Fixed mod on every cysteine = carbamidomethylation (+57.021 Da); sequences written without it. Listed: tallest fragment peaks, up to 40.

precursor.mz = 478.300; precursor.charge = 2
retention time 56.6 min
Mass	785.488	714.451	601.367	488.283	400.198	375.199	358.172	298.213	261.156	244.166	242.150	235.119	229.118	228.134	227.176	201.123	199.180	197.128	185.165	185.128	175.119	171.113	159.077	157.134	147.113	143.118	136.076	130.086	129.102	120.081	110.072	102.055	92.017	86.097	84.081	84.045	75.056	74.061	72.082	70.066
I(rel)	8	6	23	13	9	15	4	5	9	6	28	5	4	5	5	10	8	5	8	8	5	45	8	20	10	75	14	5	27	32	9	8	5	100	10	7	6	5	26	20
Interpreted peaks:
ion	m/z
y1 +K	147.113
y2 +N	261.156
y3 +N	375.199
y4 +I	488.283
y5 +I	601.367
y6 +I	714.451
y7 +A	785.488
b2 +GI	171.113
b3 +A	242.150
y1-H2O	129.102
y1-NH3	130.086
y3-NH3	358.172
a2	143.118
int IA-CO	157.134
int IA	185.128
int II-CO	199.180
int II	227.176
int IN	228.134
int IAI	298.213
Imm-K-NH3	84.081
Imm-L/I	86.097
Peptide candidates:
  GIAIIINNK (confidence 0.99)
Modifications: none
Elemental formula: C43H78N12O12
Calculated mass: 954.5862 Da
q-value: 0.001
Neutral mass: 954.585 Da
Stretches of unproven order: G1-I2

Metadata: Cleaved with trypsin. The measurements were made on Q Exactive.